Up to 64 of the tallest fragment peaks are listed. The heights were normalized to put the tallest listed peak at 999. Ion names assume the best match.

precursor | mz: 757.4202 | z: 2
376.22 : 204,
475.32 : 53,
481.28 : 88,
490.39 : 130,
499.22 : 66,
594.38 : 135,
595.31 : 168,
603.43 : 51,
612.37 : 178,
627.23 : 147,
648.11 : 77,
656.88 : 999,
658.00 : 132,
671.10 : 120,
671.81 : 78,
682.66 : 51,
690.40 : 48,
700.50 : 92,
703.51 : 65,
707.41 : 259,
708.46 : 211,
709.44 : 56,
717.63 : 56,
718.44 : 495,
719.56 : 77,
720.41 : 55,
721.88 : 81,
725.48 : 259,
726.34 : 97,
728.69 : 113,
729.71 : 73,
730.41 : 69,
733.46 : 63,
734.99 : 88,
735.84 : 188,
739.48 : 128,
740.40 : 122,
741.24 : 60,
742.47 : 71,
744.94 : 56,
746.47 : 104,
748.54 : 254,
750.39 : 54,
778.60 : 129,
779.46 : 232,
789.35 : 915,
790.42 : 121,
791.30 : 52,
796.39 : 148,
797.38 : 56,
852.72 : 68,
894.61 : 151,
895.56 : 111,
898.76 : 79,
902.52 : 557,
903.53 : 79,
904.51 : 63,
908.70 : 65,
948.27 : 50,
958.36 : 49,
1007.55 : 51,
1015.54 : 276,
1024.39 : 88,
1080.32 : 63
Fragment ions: 376.22 -> y1, 490.39 -> y2, 718.44 -> y3, 789.35 -> y4, 902.52 -> y5, 1015.54 -> y6, 656.88 -> y9^2, 499.22 -> b5, 612.37 -> b6, 725.48 -> b7, 796.39 -> b8, 1024.39 -> b9, 481.28 -> b5-H2O, 594.38 -> b6-H2O, 595.31 -> b6-NH3, 707.41 -> b7-H2O, 778.60 -> b8-H2O, 779.46 -> b8-NH3, 1007.55 -> b9-NH3, 700.50 -> y10^2 or y3-H2O, 748.54 -> precursor-H2O^2, 719.56 -> y3 iso1, 726.34 -> b7 iso1, 790.42 -> y4 iso1, 797.38 -> b8 iso1, 903.53 -> y5 iso1
Peptide: NSPSLLIAC(+125.05)NK(+229.16) [99%]
Monoisotopic mass: 1512.8173 Da
Explained intensity: 66%

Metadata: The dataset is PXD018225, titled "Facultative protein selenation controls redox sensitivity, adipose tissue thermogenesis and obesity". Sample species: Mus musculus. For digestion, trypsin was used. How were the spectra acquired? On LTQ Orbitrap Velos, using CID. Fragments were measured at unit resolution, so match them within 0.5 m/z.